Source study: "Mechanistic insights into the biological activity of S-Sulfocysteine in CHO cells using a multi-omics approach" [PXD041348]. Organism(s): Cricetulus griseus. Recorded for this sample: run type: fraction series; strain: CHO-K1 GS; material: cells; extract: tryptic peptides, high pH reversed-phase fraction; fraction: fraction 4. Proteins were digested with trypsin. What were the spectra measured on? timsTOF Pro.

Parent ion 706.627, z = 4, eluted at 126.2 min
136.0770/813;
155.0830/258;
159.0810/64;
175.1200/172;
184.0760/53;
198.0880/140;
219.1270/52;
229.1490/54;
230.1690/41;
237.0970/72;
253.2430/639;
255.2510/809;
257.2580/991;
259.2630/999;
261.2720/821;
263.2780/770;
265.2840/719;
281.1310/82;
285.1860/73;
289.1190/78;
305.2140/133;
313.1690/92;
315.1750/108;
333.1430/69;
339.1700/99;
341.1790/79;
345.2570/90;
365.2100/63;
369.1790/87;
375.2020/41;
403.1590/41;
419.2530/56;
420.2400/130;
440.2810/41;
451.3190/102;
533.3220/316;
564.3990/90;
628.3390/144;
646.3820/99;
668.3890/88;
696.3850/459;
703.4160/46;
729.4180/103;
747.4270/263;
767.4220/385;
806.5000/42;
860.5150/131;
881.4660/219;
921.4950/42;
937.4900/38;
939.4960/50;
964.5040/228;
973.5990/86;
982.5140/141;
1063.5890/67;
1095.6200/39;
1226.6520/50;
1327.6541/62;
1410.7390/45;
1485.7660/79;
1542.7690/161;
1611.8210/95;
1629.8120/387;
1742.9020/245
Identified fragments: y1 at 175.1200; y6 at 696.3850; y7 at 767.4220; y8 at 881.4660; y9 at 982.5140; b17 at 1629.8120; b18 at 1742.9020; y9-H2O at 964.5040; b14-NH3 at 1327.6541; b17-H2O at 1611.8210
Likeliest peptide: EVPISNGSGFVVASDGLIVTNAHVVADR
Estimated probability: 90%
Mods: none
Chemical formula: C123H199N35O41
Calculated mass: 2822.4563 Da
Matched intensity: 18%
Bonds covered: 7 of 27
Source protein: Serine protease HTRA2, mitochondrial (Htra2, G3I7U9)
Location: 166-193
Species: Cricetulus griseus
Measured neutral mass: 2822.479 Da